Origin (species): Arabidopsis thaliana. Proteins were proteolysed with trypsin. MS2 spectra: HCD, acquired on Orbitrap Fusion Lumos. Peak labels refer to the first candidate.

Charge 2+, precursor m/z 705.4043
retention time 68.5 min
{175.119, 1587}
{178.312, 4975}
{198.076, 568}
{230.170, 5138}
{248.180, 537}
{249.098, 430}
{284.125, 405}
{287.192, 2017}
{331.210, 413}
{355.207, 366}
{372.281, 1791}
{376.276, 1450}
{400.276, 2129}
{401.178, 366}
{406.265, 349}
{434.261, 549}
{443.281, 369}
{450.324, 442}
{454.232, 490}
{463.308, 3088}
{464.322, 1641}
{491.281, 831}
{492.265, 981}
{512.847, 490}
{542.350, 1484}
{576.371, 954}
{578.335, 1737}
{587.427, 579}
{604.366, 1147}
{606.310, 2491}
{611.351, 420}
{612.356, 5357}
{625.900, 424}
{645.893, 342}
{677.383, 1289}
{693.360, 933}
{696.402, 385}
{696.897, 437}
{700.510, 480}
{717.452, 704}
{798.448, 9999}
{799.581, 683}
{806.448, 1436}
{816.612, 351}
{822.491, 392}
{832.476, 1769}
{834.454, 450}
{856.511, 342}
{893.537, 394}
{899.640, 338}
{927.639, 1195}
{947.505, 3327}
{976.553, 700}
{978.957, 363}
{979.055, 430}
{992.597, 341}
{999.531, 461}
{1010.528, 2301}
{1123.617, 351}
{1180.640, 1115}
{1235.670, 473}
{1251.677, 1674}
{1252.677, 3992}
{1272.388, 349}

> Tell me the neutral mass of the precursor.
Taking the proton mass 1.00728 off the m/z and then multiplying by 2 gives 1408.794 Da.

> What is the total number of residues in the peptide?
9 residues.

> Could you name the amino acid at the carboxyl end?
Lysine [K].

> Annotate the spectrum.
376.276 (y1+ +K[TMT6plex]); 463.308 (y2+ +S); 578.335 (y3+ +D); 693.360 (y4+ +D); 806.448 (y5+ +I); 976.553 (y7+ +GI); 1123.617 (y8+ +F); 287.192 (b1+ +[TMT6plex]-G); 434.261 (b2+ +F); 491.281 (b3+ +G); 604.366 (b4+ +I); 717.452 (b5+ +I); 832.476 (b6+ +D); 947.505 (b7+ +D); 406.265 (a2+); 576.371 (a4+); 696.402 (precursor-H2O++); 696.897 (precursor-NH3++); 230.170 (whole tag)

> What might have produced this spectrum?
[TMT6plex]-GFGIIDDSK[TMT6plex]
Probability correct: 99%
Competing matches: n/a

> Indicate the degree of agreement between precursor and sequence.
Theoretical m/z 705.4057; mass error -1.9 ppm.

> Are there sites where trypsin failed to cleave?
No missed sites.

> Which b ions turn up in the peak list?
b1, b2, b3, b4, b5, b6 and b7.